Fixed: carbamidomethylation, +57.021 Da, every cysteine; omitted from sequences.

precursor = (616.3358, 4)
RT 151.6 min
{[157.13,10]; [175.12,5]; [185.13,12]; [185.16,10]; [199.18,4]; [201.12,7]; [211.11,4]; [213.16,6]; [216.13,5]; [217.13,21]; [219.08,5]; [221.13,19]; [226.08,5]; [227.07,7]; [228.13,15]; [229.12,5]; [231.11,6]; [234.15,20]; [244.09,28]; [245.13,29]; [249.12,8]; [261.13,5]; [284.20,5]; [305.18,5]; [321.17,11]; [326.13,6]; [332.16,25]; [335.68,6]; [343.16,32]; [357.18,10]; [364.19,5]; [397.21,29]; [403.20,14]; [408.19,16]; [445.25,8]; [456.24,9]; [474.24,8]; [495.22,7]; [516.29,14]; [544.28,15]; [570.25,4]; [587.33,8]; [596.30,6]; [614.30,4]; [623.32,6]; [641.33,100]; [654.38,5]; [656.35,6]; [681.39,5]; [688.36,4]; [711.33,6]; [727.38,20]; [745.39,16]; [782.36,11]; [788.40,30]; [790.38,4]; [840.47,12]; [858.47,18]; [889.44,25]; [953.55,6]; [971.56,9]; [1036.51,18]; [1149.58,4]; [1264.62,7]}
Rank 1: IAM[Oxidation]LAATGLIVQDLFTFPFYSK - confident, 99%
Modified residues: oxidation on M3 | Calculated mass: 2461.2967 Da | Cleavages seen: 15 of 21 | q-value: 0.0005 | Observed mass: 2461.314 Da | Residues the ladder does not order: I1-A2, A6-G8, V11-Q12, D13-L14, S21-K22
Assignments: 157.13 -> a2, 185.13 -> b2, 185.16 -> int IV-CO, 201.12 -> int DL-CO, 213.16 -> int IV, 216.13 -> y2-H2O, 217.13 -> int FP-CO, 219.08 -> int AM[Oxidation], 221.13 -> int FT-CO, 228.13 -> int VQ, 229.12 -> int DL, 231.11 -> int FT-H2O, 234.15 -> y2, 244.09 -> int QD, 245.13 -> int FP, 249.12 -> int FT, 261.13 -> int M[Oxidation]L, 284.20 -> int GLI, 321.17 -> y5++, 332.16 -> b3, 343.16 -> int VQD, 357.18 -> int QDL, 397.21 -> y3, 403.20 -> int AM[Oxidation]LA, 408.19 -> int PFY, 445.25 -> b4, 456.24 -> int IVQD, 495.22 -> int PFYS, 516.29 -> b5, 544.28 -> y4, 623.32 -> y5-H2O, 641.33 -> y5, 681.39 -> b8-CH4SO, 727.38 -> b8-H2O, 745.39 -> b8, 788.40 -> y6, 840.47 -> b9-H2O, 858.47 -> b9, 889.44 -> y7, 953.55 -> b10-H2O, 971.56 -> b10, 1036.51 -> y8, 1264.62 -> y10

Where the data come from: The digest was prepared with trypsin. Acquisition was done on Q Exactive.